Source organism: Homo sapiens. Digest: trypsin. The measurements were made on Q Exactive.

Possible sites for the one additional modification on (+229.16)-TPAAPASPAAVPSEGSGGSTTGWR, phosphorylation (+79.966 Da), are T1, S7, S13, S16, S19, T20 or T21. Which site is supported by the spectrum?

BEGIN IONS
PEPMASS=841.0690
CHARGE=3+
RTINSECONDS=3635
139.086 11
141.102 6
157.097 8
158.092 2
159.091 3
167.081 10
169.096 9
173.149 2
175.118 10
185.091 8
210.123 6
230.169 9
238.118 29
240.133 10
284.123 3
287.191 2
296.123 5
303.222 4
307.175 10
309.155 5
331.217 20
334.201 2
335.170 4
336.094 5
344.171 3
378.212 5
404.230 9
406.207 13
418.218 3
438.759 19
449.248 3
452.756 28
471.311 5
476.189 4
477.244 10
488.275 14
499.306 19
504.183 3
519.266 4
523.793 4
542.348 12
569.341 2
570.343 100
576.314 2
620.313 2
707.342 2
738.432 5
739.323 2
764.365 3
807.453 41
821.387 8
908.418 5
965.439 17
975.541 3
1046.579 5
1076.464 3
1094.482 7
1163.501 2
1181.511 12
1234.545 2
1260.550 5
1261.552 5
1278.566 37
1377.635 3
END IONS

Checked against b1 at 331.217, b3 at 499.306 and b4 at 570.343: S7 fits, no fit for T1. S7 accounts for y12 at 1181.511, y13 at 1278.566 and y14 at 1377.635, which S13 cannot do. The modification must be on S7, not on S16, to fit y10 at 965.439, y12 at 1181.511 and y13 at 1278.566. The site of modification is S7; the peptide is (+229.16)-TPAAPAS(+79.97)PAAVPSEGSGGSTTGWR.

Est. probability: 99%
Ion assignments: {"141.102": "internal-PA-CO", "157.097": "internal-PS-CO", "158.092": "y1-NH3", "159.091": "Imm-W", "167.081": "internal-PS-H2O", "169.096": "internal-PA", "175.118": "y1", "185.091": "internal-PS", "230.169": "cleaved tag", "240.133": "internal-PAA", "303.222": "a1", "331.217": "b1", "336.094": "internal-PAS(+79.97)", "344.171": "y2-NH3", "418.218": "y3", "471.311": "a3", "499.306": "b3", "504.183": "internal-PAS(+79.97)PA", "519.266": "y4", "542.348": "a4", "570.343": "b4", "620.313": "y5", "707.342": "y6", "738.432": "b6", "764.365": "y7", "807.453": "b7-H3PO4", "821.387": "y8", "908.418": "y9", "965.439": "y10", "975.541": "b9-H3PO4", "1046.579": "b10-H3PO4", "1076.464": "y11-H2O", "1094.482": "y11", "1163.501": "y12-H2O", "1181.511": "y12", "1260.550": "y13-H2O", "1261.552": "y13-H2O M+1", "1278.566": "y13", "1377.635": "y14"}